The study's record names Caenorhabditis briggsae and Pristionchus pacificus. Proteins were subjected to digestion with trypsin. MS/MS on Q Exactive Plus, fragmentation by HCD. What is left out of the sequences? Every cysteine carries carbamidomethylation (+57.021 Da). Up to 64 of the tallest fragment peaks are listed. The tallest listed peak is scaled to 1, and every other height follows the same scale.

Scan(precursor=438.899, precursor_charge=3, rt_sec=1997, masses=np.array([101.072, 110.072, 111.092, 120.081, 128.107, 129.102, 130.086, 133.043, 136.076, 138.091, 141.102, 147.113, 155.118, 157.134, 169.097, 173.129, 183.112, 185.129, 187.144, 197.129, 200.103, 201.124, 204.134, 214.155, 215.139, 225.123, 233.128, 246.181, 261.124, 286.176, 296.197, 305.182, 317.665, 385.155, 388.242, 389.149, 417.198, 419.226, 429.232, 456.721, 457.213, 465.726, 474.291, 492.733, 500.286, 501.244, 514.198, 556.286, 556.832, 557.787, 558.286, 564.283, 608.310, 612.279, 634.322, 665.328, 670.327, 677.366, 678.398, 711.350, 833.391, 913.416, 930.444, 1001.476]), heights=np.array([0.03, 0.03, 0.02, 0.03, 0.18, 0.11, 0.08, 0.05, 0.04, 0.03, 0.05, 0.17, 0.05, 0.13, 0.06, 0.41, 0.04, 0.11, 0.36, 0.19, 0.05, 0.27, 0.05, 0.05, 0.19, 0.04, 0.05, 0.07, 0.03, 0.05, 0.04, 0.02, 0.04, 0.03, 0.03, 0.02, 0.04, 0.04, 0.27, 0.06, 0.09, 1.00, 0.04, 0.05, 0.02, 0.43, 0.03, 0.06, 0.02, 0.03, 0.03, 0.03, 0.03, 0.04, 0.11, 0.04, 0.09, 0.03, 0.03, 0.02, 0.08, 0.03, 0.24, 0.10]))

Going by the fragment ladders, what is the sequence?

The precursor ion at m/z 438.899 carries charge 3+, so its neutral mass is 1313.675 Da.

y ions in order from the C-terminus, measured from water plus a proton (19.018):
y1 147.113: +128.095 = K
y2 204.134: +57.021 = G
y3 305.182: +101.048 = T
y4 419.226: +114.044 = N
y5 556.286: +137.060 = H
y6 670.327: +114.041 = N
y7 833.391: +163.064 = Y
y8 930.444: +97.053 = P
y9 1001.476: +71.032 = A
Delta mass, final y ion to intact peptide (MH+): 313.21 = a gap (residues unknown)

Sequence with mass gaps: {313.21}APYNHNTGK.

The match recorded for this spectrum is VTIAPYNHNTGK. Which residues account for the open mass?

VTI weighs 313.200, for the gap of 313.21.
Whole peptide: calculated 1313.673 Da, measured 1313.675.

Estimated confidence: 0.99
What each peak is: immonium H = 110.072; y1-H2O = 129.102; y1-NH3 = 130.086; immonium Y = 136.076; int. AP-CO = 141.102; y1 = 147.113; int. IA-CO = 157.134; int. AP = 169.097; a2 = 173.129; b2-H2O = 183.112; int. IA = 185.129; int. TI-CO = 187.144; int. TI-H2O = 197.129; b2 = 201.124; y2 = 204.134; int. TI = 215.139; int. PY-CO = 233.128; int. PY = 261.124; int. TIA = 286.176; b3-H2O = 296.197; y3 = 305.182; y7²⁺ = 417.198; y4 = 419.226; y8-H2O²⁺ = 456.721; y8-NH3²⁺ = 457.213; y8²⁺ = 465.726; y9-NH3²⁺ = 492.733; y9²⁺ = 501.244; y5 = 556.286; y10²⁺ = 557.787; y10²⁺ M+1 = 558.286; y11²⁺ = 608.310; y6 = 670.327; y7 = 833.391; y8-NH3 = 913.416; y8 = 930.444; y9 = 1001.476